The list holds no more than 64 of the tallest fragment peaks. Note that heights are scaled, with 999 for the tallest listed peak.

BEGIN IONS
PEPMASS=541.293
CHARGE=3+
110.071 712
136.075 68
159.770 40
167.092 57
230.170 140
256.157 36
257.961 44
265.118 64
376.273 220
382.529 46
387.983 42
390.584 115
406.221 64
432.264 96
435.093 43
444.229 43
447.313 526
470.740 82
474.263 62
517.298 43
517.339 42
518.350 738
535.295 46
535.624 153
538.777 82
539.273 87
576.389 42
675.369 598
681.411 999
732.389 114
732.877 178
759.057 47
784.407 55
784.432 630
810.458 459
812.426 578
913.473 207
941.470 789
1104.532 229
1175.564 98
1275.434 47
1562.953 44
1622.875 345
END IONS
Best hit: [+229.1629]-LC[+71.0371]TGHEYAAK[+229.1629]
Chance of being right: 90%
Close rivals: n/a
Modified residues: a TMT 6/10/11-plex tag on the N-terminus, propionamide on C2 and a TMT 6/10/11-plex tag on K10 | Matched intensity: 80% | Bond coverage: 7 of 9 | Protein: Calcium/calmodulin-dependent protein kinase type II subunit beta (Camk2b, P28652) | Protein positions: 34-43 | Organism: Mus musculus
Fragment assignments: 110.071 is imm H, 136.075 is imm Y, 230.170 is whole tag, 376.273 is y1, 447.313 is y2, 474.263 is y6 2+, 517.298 is b2, 518.350 is y3, 535.295 is precursor-H2O 3+, 535.624 is precursor-NH3 3+, 675.369 is b4, 681.411 is y4, 784.432 is a5, 810.458 is y5, 812.426 is b5, 913.473 is a6, 941.470 is b6, 1104.532 is b7, 1175.564 is b8

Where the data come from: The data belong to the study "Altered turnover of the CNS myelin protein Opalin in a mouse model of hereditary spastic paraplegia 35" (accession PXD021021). The sample derives from Mus musculus. Recorded for this sample: material: brain myelin; mixed conditions: wild type and FA2H knockout at 6, 13 and 17 months. Proteolysis was carried out with trypsin. The instrument in this experiment was LTQ Orbitrap Velos. Fragments with a clear isotope pattern were recalculated as singly charged ions.